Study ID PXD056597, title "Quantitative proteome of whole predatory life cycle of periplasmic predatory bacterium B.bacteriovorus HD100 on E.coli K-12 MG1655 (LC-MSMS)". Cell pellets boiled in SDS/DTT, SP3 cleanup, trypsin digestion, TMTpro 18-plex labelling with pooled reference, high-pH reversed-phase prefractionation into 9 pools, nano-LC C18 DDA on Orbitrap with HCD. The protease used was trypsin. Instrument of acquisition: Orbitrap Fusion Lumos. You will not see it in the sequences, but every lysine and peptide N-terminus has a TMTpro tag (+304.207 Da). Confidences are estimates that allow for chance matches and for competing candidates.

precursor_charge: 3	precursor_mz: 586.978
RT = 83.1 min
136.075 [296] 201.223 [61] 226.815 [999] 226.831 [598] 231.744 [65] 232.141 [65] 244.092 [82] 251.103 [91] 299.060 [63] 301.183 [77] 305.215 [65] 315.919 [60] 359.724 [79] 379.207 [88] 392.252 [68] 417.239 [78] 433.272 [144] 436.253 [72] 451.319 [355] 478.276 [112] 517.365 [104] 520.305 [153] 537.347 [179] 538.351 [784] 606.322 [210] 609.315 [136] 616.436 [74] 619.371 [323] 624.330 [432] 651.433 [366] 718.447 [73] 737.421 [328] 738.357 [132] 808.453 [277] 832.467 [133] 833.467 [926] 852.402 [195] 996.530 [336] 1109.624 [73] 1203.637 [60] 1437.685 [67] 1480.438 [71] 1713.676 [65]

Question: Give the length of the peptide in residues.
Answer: Number of residues: 13.

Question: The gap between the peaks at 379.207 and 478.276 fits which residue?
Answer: The gap comes to 99.069. The residue that fits is valine (V), residue mass 99.068.

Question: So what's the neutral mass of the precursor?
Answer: Neutral mass = 3 × (m/z − 1.00728) = 1757.912 Da.

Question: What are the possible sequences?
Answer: MTSLAVNEMVFGR, 0.99

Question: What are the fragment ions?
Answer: 232.141 -> y2, 305.215 -> tag ion, 379.207 -> y3, 436.253 -> b1, 478.276 -> y4, 606.322 -> b3-H2O, 609.315 -> y5, 624.330 -> b3, 737.421 -> b4, 738.357 -> y6, 808.453 -> b5, 852.402 -> y7

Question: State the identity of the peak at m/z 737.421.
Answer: m/z 737.421 corresponds to b4, i.e. the first 4 residues (MTSL), charge 1+.

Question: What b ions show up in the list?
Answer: b1, b3, b4 and b5.

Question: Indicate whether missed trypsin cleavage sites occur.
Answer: The peptide contains none.

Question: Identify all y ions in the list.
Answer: y2, y3, y4, y5, y6 and y7.